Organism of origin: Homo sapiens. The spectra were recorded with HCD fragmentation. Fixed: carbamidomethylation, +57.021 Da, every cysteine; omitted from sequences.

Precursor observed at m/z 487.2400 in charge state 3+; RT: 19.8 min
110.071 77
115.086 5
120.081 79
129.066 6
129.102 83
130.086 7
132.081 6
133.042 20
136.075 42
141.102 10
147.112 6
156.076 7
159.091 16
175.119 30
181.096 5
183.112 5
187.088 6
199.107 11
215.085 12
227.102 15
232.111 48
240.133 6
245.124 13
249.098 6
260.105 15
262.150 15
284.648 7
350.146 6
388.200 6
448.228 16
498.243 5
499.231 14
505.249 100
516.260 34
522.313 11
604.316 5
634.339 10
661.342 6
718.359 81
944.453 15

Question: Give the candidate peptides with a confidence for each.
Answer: CVKQPEGGVGWSR - 99%

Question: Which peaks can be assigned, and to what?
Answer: y4 (505.249); y7 (718.359); a2 (232.111); b4 (516.260); y1 (175.119); a1 (133.042); y3 (448.228); W immonium (159.091); internal PE (227.102); y2 (262.150); b2 (260.105); y9 (944.453); b4-NH3 (499.231); y2-NH3 (245.124); internal PE-CO (199.107); y6 (661.342); b3 (388.200); y5 (604.316); b4-H2O (498.243)

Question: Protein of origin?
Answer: Endosialin (CD248, Q9HCU0), residues 213 to 225.

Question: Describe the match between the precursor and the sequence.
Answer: A theoretical m/z of 487.2419 puts the error at -3.8 ppm.